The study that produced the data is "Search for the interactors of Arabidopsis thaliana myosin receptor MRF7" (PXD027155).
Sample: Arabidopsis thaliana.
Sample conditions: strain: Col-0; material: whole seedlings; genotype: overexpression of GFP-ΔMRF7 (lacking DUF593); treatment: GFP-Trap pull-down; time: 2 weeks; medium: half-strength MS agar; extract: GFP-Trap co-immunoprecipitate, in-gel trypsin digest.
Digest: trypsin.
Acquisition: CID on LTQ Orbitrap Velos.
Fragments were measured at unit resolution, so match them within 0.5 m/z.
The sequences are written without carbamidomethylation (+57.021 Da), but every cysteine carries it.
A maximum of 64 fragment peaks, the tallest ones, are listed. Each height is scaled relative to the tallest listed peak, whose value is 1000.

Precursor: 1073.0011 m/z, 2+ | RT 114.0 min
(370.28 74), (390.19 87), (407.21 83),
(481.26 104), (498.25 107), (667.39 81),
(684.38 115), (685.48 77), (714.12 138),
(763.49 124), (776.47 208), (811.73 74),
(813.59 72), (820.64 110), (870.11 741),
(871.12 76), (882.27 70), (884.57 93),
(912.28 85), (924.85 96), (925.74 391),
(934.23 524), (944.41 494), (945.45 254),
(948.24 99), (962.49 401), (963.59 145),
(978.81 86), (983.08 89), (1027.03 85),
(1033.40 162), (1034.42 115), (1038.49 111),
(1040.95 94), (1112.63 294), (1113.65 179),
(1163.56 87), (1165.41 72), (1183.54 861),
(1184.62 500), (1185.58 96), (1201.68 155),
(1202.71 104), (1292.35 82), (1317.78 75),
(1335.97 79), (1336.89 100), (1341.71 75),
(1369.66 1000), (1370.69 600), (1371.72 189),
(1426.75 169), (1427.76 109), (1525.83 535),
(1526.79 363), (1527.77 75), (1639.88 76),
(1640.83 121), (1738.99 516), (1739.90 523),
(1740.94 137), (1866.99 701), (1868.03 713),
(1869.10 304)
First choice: ALEAFHCDPAAWGVNVQPY (0.99)
Modified residues: only the fixed ones
Formula: C98H137N25O28S
Theoretical neutral mass: 2143.9786 Da
Backbone bonds with an ion: 9 of 18
Cleavage: one end was not made by the enzyme
Residues the ladder does not order: A1-D8, P9-A10, P18-Y19
Fragment assignments:
(370.28 74) n/a, (390.19 87) y(3)-NH3+, (407.21 83) y(3)+,
(481.26 104) n/a, (498.25 107) n/a, (667.39 81) n/a,
(684.38 115) n/a, (685.48 77) n/a, (714.12 138) b(13)++,
(763.49 124) b(14)++, (776.47 208) y(7)+, (811.73 74) n/a,
(813.59 72) n/a, (820.64 110) b(15)++, (870.11 741) b(16)++,
(871.12 76) n/a, (882.27 70) n/a, (884.57 93) n/a,
(912.28 85) n/a, (924.85 96) n/a, (925.74 391) n/a,
(934.23 524) b(17)++, (944.41 494) b(8)+, (945.45 254) b(8)+ isotope,
(948.24 99) n/a, (962.49 401) y(8)+, (963.59 145) y(8)+ isotope,
(978.81 86) n/a, (983.08 89) n/a, (1027.03 85) n/a,
(1033.40 162) y(9)+, (1034.42 115) y(9)+ isotope, (1038.49 111) n/a,
(1040.95 94) n/a, (1112.63 294) b(10)+, (1113.65 179) b(10)+ isotope,
(1163.56 87) n/a, (1165.41 72) b(11)-H2O+, (1183.54 861) b(11)+,
(1184.62 500) b(11)+ isotope, (1185.58 96) n/a, (1201.68 155) y(11)+,
(1202.71 104) y(11)+ isotope, (1292.35 82) n/a, (1317.78 75) n/a,
(1335.97 79) n/a, (1336.89 100) n/a, (1341.71 75) a(12)+,
(1369.66 1000) b(12)+, (1370.69 600) b(12)+ isotope, (1371.72 189) n/a,
(1426.75 169) b(13)+, (1427.76 109) b(13)+ isotope, (1525.83 535) b(14)+,
(1526.79 363) b(14)+ isotope, (1527.77 75) n/a, (1639.88 76) b(15)+,
(1640.83 121) n/a, (1738.99 516) b(16)+, (1739.90 523) b(16)+ isotope,
(1740.94 137) n/a, (1866.99 701) b(17)+, (1868.03 713) b(17)+ isotope,
(1869.10 304) n/a